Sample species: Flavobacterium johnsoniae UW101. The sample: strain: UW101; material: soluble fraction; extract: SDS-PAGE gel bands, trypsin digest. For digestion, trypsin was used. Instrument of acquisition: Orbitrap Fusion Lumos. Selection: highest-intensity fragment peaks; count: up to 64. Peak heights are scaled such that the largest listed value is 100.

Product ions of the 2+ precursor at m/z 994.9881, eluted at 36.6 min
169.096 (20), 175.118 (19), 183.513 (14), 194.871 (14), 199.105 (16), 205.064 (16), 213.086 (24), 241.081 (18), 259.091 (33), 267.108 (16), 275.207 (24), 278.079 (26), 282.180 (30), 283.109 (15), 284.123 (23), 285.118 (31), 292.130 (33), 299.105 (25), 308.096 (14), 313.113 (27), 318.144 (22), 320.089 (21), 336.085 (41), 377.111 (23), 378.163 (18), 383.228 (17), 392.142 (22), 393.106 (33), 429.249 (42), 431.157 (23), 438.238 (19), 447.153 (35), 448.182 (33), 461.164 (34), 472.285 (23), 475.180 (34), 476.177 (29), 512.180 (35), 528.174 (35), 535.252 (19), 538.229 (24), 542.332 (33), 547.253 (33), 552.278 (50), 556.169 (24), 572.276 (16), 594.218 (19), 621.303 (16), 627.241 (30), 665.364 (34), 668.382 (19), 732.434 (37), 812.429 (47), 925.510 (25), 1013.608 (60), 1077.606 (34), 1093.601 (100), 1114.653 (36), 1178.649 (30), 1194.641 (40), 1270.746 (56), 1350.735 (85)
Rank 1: GDGM(+15.99)YVGVTPALFINM(+31.99)KK 0.85
Elemental formula: C88H141N21O27S2 | Calculated monoisotopic mass: 1987.9747 Da | Precursor mass error: -6.6 ppm | Bonds covered: 10 of 17 | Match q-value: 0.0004 | Species: Flavobacterium johnsoniae | Observed mass: 1987.962 Da
Fragment ions: 275.207 = y2+ +KK, 438.238 = y3+ +M(+31.99), 552.278 = y4+ +N, 665.364 = y5+ +I, 812.429 = y6+ +F, 925.510 = y7+ +L, 1093.601 = y9+ +PA, 1194.641 = y10+ +T, 1350.735 = y12+ +GV, 377.111 = b4+, 535.252 = y4-NH3+, 313.113 = b4-CH4SO+, 476.177 = b5-CH4SO+, 282.180 = internal PAL, 320.089 = internal DGM(+15.99), 383.228 = internal TPAL, 429.249 = internal PALF, 538.229 = internal FINM(+31.99), 542.332 = internal PALFI